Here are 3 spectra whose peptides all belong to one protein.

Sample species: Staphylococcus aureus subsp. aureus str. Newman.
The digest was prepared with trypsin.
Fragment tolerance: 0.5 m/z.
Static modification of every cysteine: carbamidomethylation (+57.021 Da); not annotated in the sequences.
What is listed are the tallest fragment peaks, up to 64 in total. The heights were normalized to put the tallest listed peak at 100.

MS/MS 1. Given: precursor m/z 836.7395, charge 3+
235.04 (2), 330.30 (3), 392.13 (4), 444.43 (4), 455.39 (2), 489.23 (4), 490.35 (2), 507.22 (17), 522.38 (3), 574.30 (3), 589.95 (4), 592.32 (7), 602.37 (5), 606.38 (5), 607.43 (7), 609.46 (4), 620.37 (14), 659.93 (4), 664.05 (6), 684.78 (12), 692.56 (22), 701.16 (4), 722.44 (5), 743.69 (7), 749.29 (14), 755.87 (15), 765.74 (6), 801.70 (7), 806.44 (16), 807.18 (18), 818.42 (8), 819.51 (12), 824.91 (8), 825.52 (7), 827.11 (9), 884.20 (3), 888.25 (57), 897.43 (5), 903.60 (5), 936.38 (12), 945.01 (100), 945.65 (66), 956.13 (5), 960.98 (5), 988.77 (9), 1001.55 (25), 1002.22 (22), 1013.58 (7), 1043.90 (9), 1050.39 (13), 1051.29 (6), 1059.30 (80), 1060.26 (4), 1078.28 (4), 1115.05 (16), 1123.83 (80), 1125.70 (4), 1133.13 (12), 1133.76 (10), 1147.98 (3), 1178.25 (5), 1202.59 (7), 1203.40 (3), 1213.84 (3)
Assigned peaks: 945.01 [y17++]; 1059.30 [y19++]; 1123.83 [y20++]; 888.25 [y16++]; 1001.55 [y18++]; 692.56 [y13++]; 507.22 [b4+]; 806.44 [y15++]; 620.37 [b5+]; 749.29 [y14++]; 1050.39 [y19-H2O++]; 1043.90 [y9+]; 607.43 [y11++]; 664.05 [y12++]; 897.43 [b7+]; 602.37 [b5-H2O+]; 1125.70 [b9+]; 444.43 [y7++]; 392.13 [b3+]; 609.46 [y5+]; 489.23 [b4-H2O+]; 522.38 [y9++]; 1213.84 [y11+]
Possible peptides:
  DFEDINYDLGIGLGVYDIHSPR - almost certain

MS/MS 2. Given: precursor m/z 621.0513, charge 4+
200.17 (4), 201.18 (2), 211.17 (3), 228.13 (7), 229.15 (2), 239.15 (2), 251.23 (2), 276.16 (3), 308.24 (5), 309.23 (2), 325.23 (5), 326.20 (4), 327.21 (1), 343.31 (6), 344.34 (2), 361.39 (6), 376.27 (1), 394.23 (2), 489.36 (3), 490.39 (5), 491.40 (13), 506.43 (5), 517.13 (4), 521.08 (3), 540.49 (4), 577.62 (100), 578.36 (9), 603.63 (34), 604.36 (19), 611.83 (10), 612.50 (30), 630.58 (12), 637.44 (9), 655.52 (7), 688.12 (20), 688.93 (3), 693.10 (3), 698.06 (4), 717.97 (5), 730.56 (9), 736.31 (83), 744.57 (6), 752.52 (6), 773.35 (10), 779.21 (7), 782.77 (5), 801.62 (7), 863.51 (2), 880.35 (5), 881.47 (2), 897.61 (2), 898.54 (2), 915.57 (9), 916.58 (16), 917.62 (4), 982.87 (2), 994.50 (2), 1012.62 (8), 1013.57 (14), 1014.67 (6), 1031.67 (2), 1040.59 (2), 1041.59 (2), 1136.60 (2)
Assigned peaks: 577.62 [y14+++]; 736.31 [y18+++]; 603.63 [b10-NH3++]; 688.12 [y11++]; 491.40 [y8++]; 630.58 [y10++]; 611.83 [b10++]; 801.62 [y13++]; 744.57 [y12++]; 752.52 [b6+]; 880.35 [b7+]; 276.16 [b2+]; 881.47 [b7+ M+1]; 994.50 [b8+]
Possible peptides:
  FQNQSFKNLDYDFESVRTSR - almost certain

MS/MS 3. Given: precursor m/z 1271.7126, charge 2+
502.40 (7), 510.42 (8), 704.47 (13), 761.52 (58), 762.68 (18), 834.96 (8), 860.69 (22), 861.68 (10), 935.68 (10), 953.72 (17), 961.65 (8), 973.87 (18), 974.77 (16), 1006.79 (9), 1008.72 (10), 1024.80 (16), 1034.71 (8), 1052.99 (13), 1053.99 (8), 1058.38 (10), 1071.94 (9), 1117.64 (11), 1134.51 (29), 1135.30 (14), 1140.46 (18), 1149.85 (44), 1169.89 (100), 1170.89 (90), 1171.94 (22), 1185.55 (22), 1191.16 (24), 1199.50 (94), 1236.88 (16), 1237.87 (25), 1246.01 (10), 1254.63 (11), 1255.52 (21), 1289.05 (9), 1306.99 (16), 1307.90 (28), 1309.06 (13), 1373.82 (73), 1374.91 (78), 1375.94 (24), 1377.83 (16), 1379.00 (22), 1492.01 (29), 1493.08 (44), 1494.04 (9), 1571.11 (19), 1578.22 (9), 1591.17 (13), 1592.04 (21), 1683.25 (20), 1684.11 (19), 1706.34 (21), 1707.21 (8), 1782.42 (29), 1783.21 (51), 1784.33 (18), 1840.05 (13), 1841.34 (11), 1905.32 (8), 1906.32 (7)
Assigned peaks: 1169.89 [y11+]; 1170.89 [y11+ M+1]; 1374.91 [b12+ M+1]; 1373.82 [b12+]; 761.52 [y7+]; 1492.01 [y14+]; 1134.51 [y21++]; 860.69 [y8+]; 762.68 [y7+ M+1]; 973.87 [y9+]; 1236.88 [b11+]; 1306.99 [y12+]; 1377.83 [y13+]; 704.47 [y6+]; 1052.99 [y20++]; 1591.17 [y15+]; 935.68 [b8-NH3+]; 861.68 [y8+ M+1]; 1034.71 [b9-NH3+]; 1905.32 [y18+]; 510.42 [b4+]; 1906.32 [y18+ M+1]
Possible peptides:
  FKYAQSLNVNAHPVIVGPITFVK - almost certain

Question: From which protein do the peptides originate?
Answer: 5-methyltetrahydropteroyltriglutamate--homocysteine methyltransferase (metE, A6QE38).

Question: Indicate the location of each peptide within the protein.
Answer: FKYAQSLNVNAHPVIVGPITFVK (141-163), FQNQSFKNLDYDFESVRTSR (376-395), DFEDINYDLGIGLGVYDIHSPR (665-686).

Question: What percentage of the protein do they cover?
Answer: Coverage 9% (65/742 residues).